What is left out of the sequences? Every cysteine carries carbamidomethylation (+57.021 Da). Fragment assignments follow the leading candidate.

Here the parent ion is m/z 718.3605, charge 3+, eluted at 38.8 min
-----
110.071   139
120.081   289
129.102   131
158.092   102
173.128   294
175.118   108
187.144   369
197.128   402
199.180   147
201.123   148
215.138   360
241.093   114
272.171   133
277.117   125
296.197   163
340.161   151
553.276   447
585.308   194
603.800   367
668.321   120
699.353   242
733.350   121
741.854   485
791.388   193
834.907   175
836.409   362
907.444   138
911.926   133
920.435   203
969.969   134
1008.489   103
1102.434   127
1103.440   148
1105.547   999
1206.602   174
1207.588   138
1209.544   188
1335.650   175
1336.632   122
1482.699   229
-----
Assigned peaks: 110.071 imm. H | 120.081 imm. F | 158.092 y1-NH3 | 173.128 int. TV-CO | 175.118 y1 | 187.144 a2 | 197.128 b2-H2O | 201.123 int. TV | 215.138 b2 | 272.171 y2 | 277.117 int. FE | 296.197 b3-H2O | 553.276 y11(2+) | 585.308 y6 | 603.800 y12(2+) | 668.321 y13(2+) | 699.353 y7 | 733.350 y14-NH3(2+) | 741.854 y14(2+) | 791.388 y15(2+) | 834.907 y16(2+) | 836.409 y8 | 907.444 y9 | 911.926 y18-NH3(2+) | 920.435 y18(2+) | 969.969 y19(2+) | 1008.489 y10 | 1105.547 y11 | 1206.602 y12 | 1482.699 y14
ID: ITVGNSVFETPTAHNGAANPR
Estimated confidence: almost certain, 99%
Modified residues: none
Elemental formula: C92H145N29O31
Monoisotopic mass: 2152.0661 Da
Error: -3.0 ppm
Explained intensity: 84%
Bond coverage: 15 of 20
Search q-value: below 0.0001
Protein: Toll-interacting protein-like (LOC116294132, A0A6P8HR13)
Location: 93-113
Measured neutral mass: 2152.060 Da
Order taken from the database: I1-T2, G4-N5, G16-N19

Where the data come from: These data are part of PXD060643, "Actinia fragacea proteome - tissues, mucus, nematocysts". Material from Actinia fragacea was analysed. The sample: material: nematocysts; extract: SDT buffer protein extract, trypsin digest. Enzymatic digestion was performed using trypsin. For these measurements the instrument was Q Exactive HF.